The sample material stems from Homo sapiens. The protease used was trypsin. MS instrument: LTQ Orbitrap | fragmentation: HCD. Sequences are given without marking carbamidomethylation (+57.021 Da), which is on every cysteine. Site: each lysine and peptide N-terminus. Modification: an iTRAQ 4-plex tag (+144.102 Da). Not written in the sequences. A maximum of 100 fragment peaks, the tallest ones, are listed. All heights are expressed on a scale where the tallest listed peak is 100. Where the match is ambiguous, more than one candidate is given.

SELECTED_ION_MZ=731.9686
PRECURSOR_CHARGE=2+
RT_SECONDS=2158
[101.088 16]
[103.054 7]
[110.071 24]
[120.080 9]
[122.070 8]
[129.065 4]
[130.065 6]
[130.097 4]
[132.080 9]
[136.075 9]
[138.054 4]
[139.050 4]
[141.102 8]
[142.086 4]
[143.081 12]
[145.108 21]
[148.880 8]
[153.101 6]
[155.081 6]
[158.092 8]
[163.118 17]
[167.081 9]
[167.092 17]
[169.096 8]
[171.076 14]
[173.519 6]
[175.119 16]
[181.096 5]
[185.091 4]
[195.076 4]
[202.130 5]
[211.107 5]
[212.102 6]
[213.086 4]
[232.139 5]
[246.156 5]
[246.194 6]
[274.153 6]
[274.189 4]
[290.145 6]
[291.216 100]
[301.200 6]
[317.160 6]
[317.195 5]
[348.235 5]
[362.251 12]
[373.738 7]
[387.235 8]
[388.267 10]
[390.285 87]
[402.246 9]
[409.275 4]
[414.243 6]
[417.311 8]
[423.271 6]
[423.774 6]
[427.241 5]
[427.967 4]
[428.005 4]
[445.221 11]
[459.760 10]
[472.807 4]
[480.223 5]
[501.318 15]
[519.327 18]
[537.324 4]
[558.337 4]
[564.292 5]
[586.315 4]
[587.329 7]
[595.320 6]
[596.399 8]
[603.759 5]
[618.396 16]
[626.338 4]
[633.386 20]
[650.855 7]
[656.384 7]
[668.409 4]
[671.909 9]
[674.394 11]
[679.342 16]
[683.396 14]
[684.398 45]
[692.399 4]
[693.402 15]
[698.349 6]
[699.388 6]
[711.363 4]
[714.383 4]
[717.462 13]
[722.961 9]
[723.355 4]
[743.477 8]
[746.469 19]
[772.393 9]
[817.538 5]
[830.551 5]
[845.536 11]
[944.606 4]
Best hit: KSELVVEVK
Confidence: secure, 99%
Mods: only the fixed ones; Calculated monoisotopic mass: 1461.9132 Da; Share of listed intensity explained: 36%; From protein: Cell surface glycoprotein MUC18 (MCAM, P43121); Location: 605-613; Protein's organism: Homo sapiens
What each peak is: y1-NH3 = 274.189 | y1 = 291.216 | b4^2 = 373.738 | y2 = 390.285 | b1 = 417.311 | b5^2 = 423.271 | b5^2 M+1 = 423.774 | b6^2 = 472.807 | y3-H2O = 501.318 | y3 = 519.327 | b7^2 = 537.324 | y4 = 618.396 | b3 = 633.386 | y5 = 717.462 | p-H2O^2 = 722.961 | b4 = 746.469 | a5 = 817.538 | y6 = 830.551 | b5 = 845.536 | b6 = 944.606